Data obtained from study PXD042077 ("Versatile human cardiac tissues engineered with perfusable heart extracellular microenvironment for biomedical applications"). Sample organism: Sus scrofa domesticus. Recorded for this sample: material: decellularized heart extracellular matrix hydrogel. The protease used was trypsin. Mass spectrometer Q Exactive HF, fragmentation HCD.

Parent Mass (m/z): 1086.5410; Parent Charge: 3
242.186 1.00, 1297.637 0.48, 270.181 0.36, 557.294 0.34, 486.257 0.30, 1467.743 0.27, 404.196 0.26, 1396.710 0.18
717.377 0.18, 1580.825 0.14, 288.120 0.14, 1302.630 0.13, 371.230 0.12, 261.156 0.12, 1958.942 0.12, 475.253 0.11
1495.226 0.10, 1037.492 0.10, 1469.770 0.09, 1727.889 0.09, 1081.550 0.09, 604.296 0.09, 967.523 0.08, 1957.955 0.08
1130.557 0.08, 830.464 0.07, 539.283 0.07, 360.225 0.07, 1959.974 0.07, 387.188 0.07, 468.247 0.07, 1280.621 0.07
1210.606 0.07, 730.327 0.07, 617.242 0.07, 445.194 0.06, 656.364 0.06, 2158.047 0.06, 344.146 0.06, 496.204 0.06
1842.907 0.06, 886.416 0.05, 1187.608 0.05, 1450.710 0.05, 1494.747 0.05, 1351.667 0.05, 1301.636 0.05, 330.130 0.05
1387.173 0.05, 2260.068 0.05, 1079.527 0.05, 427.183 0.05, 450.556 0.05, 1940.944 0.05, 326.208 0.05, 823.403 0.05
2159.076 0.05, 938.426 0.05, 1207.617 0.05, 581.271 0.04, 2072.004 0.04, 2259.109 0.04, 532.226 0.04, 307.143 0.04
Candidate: (+57.02)-VLTDAVDDITSIDDFLAVSENHILEDVNK
How sure: moderate, 75%
Assigned peaks:
242.186 1.00 a2, 1297.637 0.48 y11, 270.181 0.36 b2, 557.294 0.34 b5, 486.257 0.30 b4, 1467.743 0.27 y13, 404.196 0.26 ?, 1396.710 0.18 y12
717.377 0.18 y6, 1580.825 0.14 y14, 288.120 0.14 int TDA, 1302.630 0.13 ?, 371.230 0.12 b3, 261.156 0.12 y2, 1958.942 0.12 y17 isotope, 475.253 0.11 y4
1495.226 0.10 ?, 1037.492 0.10 ?, 1469.770 0.09 ?, 1727.889 0.09 y15, 1081.550 0.09 y9, 604.296 0.09 y5, 967.523 0.08 y8, 1957.955 0.08 y17
1130.557 0.08 ?, 830.464 0.07 y7, 539.283 0.07 b5-H2O, 360.225 0.07 y3, 1959.974 0.07 ?, 387.188 0.07 int TDAV, 468.247 0.07 b4-H2O, 1280.621 0.07 y11-NH3
1210.606 0.07 y10, 730.327 0.07 ?, 617.242 0.07 ?, 445.194 0.06 int DDIT, 656.364 0.06 b6, 2158.047 0.06 y19, 344.146 0.06 int DDI, 496.204 0.06 ?
1842.907 0.06 y16, 886.416 0.05 b8, 1187.608 0.05 ?, 1450.710 0.05 y13-NH3, 1494.747 0.05 ?, 1351.667 0.05 ?, 1301.636 0.05 y23^2, 330.130 0.05 int VDD
1387.173 0.05 ?, 2260.068 0.05 ?, 1079.527 0.05 y19^2, 427.183 0.05 ?, 450.556 0.05 ?, 1940.944 0.05 y17-NH3, 326.208 0.05 ?, 823.403 0.05 ?
2159.076 0.05 ?, 938.426 0.05 ?, 1207.617 0.05 ?, 581.271 0.04 ?, 2072.004 0.04 ?, 2259.109 0.04 y20, 532.226 0.04 ?, 307.143 0.04 ?